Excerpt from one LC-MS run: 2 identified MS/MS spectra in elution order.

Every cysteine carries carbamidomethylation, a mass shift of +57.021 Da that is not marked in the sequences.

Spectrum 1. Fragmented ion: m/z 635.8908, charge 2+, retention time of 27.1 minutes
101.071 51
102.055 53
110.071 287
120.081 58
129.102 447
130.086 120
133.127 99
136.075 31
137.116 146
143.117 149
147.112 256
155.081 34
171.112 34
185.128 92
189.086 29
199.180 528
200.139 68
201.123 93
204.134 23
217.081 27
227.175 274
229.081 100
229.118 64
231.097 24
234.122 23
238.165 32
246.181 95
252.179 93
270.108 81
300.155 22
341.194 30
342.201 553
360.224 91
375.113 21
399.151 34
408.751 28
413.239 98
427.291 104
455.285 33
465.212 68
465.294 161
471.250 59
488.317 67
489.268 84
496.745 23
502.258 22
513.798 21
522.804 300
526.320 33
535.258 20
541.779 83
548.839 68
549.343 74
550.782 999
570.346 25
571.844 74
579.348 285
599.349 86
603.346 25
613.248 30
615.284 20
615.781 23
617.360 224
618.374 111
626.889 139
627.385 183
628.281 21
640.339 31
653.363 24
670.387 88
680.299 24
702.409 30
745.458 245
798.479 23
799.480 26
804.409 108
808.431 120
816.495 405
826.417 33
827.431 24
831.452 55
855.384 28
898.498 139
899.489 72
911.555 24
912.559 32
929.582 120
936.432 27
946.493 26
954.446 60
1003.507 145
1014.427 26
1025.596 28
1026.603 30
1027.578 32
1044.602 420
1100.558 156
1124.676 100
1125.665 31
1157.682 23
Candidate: LLDIAKKENVK
Certainty: 99%
Marked peaks:
y1	147.11
y2	246.18
y3	360.22
y4	489.27
y5	617.36
y6	745.46
y7	816.50
y7^2+	408.75
y8	929.58
y8^2+	465.29
y9	1044.60
y9^2+	522.80
y10	1157.68
y10^2+	579.35
b2	227.18
b3	342.20
b4	455.29
b5	526.32
b8	911.56
b9	1025.60
b10	1124.68
y1-H2O	129.10
y1-NH3	130.09
y4-H2O	471.25
y5-H2O	599.35
y7-H2O	798.48
y8-NH3	912.56
y9-H2O	1026.60
y9-NH3	1027.58
y9-H2O^2+	513.80
y10-H2O^2+	570.35
a2	199.18
a4	427.29
precursor-H2O^2+	626.89
precursor-NH3^2+	627.39
IA internal	185.13
AK internal	200.14
LD-CO internal	201.12
LD internal	229.12
DIA internal	300.16
LDIA internal	413.24
immonium E	102.06

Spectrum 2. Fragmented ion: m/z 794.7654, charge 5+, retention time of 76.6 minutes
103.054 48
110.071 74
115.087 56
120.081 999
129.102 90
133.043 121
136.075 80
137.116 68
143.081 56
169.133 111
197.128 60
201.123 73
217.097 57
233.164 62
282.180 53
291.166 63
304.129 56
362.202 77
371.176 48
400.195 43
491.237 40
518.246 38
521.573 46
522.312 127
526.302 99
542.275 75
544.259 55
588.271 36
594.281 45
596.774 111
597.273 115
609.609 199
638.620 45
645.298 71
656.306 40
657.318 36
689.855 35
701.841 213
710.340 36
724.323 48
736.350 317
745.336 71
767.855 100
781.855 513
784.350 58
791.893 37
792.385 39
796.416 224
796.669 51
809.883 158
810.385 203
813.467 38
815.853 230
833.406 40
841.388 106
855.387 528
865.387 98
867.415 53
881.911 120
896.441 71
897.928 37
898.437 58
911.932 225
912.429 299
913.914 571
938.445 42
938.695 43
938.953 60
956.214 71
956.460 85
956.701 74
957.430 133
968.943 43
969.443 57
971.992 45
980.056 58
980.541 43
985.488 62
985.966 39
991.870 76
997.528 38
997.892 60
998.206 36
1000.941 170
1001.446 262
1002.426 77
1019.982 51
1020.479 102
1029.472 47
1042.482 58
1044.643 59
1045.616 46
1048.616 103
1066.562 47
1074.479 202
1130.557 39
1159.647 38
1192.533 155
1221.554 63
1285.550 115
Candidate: YVHDDGRVSYPLCFIFSSPVGCKPEQQM[Oxidation]MYAGSK
Certainty: 95%
Marked peaks:
y3	291.17
y4	362.20
y6	656.31
y11	1285.55
y14^2+	815.85
y15^2+	865.39
y16^2+	913.91
y16^3+	609.61
y17^2+	957.43
y17^3+	638.62
y18^2+	1000.94
y19^2+	1074.48
b3	400.20
b9	1029.47
b10	1192.53
b10^2+	596.77
b11^2+	645.30
b12^2+	701.84
b13^2+	781.86
b13^3+	521.57
b14^2+	855.39
b15^2+	911.93
b16^3+	657.32
y1-H2O	129.10
y11-CH4SO	1221.55
y16-CH4SO^2+	881.91
y18-CH4SO^2+	968.94
y19-CH4SO^2+	1042.48
b17-H2O^2+	1019.98
b17-NH3^2+	1020.48
PV-CO internal	169.13
PV internal	197.13
PLC internal	371.18
PLCF internal	518.25
PVGCK internal	542.28
immonium H	110.07
immonium F	120.08
immonium C(cam)	133.04
immonium Y	136.08
b10^2+ iso1	597.27
b15^2+ iso1	912.43
y18-CH4SO^2+ iso1	969.44
y18^2+ iso1	1001.45

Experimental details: The sample is from Homo sapiens. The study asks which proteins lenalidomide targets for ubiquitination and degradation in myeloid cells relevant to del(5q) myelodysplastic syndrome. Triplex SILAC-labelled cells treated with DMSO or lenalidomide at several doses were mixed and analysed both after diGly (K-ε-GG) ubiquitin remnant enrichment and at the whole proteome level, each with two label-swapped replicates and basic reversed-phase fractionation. The sample: extract: whole proteome; method: triplex SILAC (light/medium/heavy), basic reversed-phase fractionation, Q Exactive; silac mix: light lenalidomide 1 uM, medium lenalidomide 10 uM, heavy DMSO; fraction: 08. The proteins underwent trypsin digestion. These are HCD spectra.